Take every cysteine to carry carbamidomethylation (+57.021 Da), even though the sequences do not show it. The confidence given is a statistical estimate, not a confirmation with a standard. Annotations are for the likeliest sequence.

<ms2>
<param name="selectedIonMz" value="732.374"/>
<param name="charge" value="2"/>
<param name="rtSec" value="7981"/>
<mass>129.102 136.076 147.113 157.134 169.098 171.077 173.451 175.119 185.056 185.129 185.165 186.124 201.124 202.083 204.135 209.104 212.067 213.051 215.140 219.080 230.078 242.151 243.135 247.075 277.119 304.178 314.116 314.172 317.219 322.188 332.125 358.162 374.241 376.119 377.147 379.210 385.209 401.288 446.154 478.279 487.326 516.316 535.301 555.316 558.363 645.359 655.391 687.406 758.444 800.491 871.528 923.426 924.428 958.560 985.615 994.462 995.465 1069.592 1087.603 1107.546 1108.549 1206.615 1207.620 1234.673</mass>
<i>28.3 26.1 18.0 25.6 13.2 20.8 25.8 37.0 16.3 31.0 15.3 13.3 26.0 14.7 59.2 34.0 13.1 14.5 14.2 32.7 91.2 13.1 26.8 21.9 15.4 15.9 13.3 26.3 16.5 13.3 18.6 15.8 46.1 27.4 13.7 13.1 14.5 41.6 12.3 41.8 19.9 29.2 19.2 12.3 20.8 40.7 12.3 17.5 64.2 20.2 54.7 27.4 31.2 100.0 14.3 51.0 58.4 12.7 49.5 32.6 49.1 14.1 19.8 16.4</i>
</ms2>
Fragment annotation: y1 175.119, y3 401.288, y4 516.316, y5 645.359, y6 758.444, y7 871.528, y8 958.560, y9 1087.603, y10 1234.673, b2 230.078, b3 377.147, y9-H2O 1069.592, y9-H2O^2 535.301, b2-H2O 212.067, b2-NH3 213.051, a2 202.083, internal LED 358.162
Best hit: DNFESLLEDILR
Assignment confidence: 0.99
Modified residues: none
Share of listed intensity explained: 36%
Bond coverage: 9 of 11
Protein: tRNA methylthiotransferase YqeV (yqeV, D5RD62)
Residues: 213-224
Species: Fusobacterium nucleatum
Residues whose order the peaks leave open: D1-N2

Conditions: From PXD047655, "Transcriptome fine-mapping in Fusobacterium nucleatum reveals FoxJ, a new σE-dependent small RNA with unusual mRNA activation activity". The material is from Fusobacterium nucleatum subsp. nucleatum ATCC 23726. Recorded for this sample: strain: ATCC 23726; material: cells; genome: NZ_CP028109.1. Digestion: trypsin. Fragmentation was carried out by HCD, with Orbitrap Fusion as the instrument.